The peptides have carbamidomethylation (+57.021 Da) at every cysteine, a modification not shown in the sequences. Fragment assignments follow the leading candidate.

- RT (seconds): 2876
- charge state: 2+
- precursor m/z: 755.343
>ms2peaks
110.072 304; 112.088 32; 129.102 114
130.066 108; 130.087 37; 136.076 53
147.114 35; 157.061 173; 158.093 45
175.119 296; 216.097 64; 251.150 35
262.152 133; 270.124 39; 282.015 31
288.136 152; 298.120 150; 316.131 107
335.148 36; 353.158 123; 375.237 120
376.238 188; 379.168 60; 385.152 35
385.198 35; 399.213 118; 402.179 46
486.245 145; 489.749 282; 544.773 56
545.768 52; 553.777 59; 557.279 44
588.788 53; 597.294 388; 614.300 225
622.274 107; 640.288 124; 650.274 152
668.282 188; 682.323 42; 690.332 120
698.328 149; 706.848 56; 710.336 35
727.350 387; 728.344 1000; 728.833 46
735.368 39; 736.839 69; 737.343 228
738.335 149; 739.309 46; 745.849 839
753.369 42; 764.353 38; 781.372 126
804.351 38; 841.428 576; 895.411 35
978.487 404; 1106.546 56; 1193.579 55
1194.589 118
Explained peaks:
m/z 175.119: y1+
m/z 262.152: y2+
m/z 399.213: y3+
m/z 486.245: y4+
m/z 557.279: y5+
m/z 614.300: y6+
m/z 728.344: y7+
m/z 841.428: y8+
m/z 978.487: y9+
m/z 489.749: y9++
m/z 1106.546: y10+
m/z 553.777: y10++
m/z 1193.579: y11+
m/z 597.294: y11++
m/z 690.332: y12++
m/z 316.131: b2+
m/z 668.282: b5+
m/z 781.372: b6+
m/z 895.411: b7+
m/z 158.093: y1-NH3+
m/z 710.336: y7-H2O+
m/z 544.773: y10-H2O++
m/z 588.788: y11-NH3++
m/z 298.120: b2-H2O+
m/z 385.152: b3-H2O+
m/z 650.274: b5-H2O+
m/z 288.136: a2+
m/z 640.288: a5+
m/z 753.369: a6+
m/z 745.849: precursor-H2O++
m/z 216.097: int SQ
m/z 251.150: int HI
m/z 335.148: int SQH-H2O
m/z 353.158: int SQH
m/z 402.179: int WSQ
m/z 110.072: imm(H)
m/z 112.088: imm(R-NH3)
m/z 1194.589: y11+ isotope
Possible sequences:
#1 EWSQHINGASHSR selected as M+1: 90%
Elemental formula: C63H93N23O21; Monoisotopic mass: 1507.6916 Da; Share of listed intensity explained: 74%; Bond coverage: 12 of 12; Neutral mass: 1508.671 Da (M+1 peak)

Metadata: This one is from Homo sapiens. Recorded for this sample: material: cell line; strain: A2780CP70. enzyme=trypsin. Fragmentation type: HCD.